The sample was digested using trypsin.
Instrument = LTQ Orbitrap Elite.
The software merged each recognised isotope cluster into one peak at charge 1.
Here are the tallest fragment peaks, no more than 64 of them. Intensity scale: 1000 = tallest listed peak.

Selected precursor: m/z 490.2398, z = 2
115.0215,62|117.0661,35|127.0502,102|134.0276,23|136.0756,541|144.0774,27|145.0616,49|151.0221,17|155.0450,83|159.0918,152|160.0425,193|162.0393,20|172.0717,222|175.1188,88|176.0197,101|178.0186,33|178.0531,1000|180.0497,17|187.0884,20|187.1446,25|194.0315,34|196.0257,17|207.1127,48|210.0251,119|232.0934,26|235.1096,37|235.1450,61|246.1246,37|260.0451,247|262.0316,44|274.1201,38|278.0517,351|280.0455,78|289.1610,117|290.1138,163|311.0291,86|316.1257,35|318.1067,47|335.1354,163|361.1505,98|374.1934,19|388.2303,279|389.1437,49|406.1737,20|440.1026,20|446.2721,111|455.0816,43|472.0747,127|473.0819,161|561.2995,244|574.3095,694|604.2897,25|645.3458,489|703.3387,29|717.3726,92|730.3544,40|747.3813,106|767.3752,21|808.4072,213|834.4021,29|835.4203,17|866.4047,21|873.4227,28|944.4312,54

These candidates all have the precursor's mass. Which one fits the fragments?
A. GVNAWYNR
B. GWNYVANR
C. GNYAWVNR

C
Per candidate, the matched b and y ions number 2 for A, 2 for B and 9 for C.

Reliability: very strong, 99%
What each peak is: y4 574.3095; imm Y 136.0756; y5 645.3458; y3 388.2303; b2 172.0717; y6 808.4072; b3 335.1354; imm W 159.0918; y2 289.1610; y1 175.1188; b2-NH3 155.0450; b4-NH3 389.1437; internal-YA-CO 207.1127; b3-NH3 318.1067; internal-YA 235.1096; a2 144.0774; b4 406.1737